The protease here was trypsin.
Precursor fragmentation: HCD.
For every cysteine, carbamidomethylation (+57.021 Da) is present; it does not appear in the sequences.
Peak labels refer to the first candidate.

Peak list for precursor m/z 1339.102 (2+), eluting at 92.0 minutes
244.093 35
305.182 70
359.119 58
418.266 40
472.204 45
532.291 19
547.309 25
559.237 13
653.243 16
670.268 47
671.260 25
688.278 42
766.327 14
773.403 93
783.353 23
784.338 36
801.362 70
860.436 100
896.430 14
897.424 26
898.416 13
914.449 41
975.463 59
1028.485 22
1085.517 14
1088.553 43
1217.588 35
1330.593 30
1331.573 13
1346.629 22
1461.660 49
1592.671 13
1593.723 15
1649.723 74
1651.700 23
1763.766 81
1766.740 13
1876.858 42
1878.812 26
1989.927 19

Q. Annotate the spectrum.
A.
305.182: y3+
418.266: y4+
547.309: y5+
773.403: y7+
860.436: y8+
975.463: y9+
1088.553: y10+
1217.588: y11+
1346.629: y12+
1461.660: y13+
1649.723: y15+
1763.766: y16+
1876.858: y17+
1989.927: y18+
244.093: b2+
359.119: b3+
472.204: b4+
559.237: b5+
688.278: b6+
801.362: b7+
914.449: b8+
1028.485: b9+
1085.517: b10+
1331.573: b12+
670.268: b6-H2O+
671.260: b6-NH3+
783.353: b7-H2O+
784.338: b7-NH3+
896.430: b8-H2O+
897.424: b8-NH3+
1330.593: precursor-NH3++

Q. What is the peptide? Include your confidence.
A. NEDLSELLNGMDEELDSPEELGTK (confidence 0.99)

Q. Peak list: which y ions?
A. y3, y4, y5, y7, y8, y9, y10, y11, y12, y13, y15, y16, y17 and y18.